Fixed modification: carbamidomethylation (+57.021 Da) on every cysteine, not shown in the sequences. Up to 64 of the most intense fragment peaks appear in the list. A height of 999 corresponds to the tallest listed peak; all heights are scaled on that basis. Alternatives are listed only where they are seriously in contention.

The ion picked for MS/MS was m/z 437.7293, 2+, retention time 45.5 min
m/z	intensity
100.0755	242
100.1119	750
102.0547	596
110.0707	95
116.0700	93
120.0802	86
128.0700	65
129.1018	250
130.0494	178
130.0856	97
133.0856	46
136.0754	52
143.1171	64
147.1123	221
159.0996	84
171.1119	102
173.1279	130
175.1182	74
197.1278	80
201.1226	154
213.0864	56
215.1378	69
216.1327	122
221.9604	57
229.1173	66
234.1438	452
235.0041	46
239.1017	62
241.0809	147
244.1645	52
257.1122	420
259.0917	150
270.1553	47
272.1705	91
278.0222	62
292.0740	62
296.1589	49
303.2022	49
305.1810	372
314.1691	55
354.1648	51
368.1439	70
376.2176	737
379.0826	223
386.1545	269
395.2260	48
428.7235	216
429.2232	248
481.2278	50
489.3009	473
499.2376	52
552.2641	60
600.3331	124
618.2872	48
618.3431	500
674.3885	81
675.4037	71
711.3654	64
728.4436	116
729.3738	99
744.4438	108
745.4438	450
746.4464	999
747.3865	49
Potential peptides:
  [Formyl]-VEEIAASK, probability 80%
  other, probability 20%
Neutral mass: 873.444 Da
Fragment matches:
  100.0755 a1
  102.0547 imm. E
  128.0700 b1
  129.1018 y1-H2O
  130.0856 y1-NH3
  147.1123 y1
  216.1327 y2-H2O
  229.1173 a2
  234.1438 y2
  239.1017 b2-H2O
  241.0809 int EE-H2O
  257.1122 b2
  259.0917 int EE
  296.1589 int EIA-H2O
  305.1810 y3
  314.1691 int EIA
  368.1439 b3-H2O
  376.2176 y4
  386.1545 b3
  428.7235 prec-H2O^2
  481.2278 b4-H2O
  489.3009 y5
  499.2376 b4
  552.2641 b5-H2O
  600.3331 y6-H2O
  618.3431 y6
  729.3738 y7-H2O
  747.3865 y7

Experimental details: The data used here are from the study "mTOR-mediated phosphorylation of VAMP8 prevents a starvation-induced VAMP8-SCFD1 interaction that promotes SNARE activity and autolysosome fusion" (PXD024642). The biological source of the sample is Homo sapiens. The sample was digested using trypsin. The peptide ions were fragmented by HCD; the mass spectrometer was LTQ Orbitrap.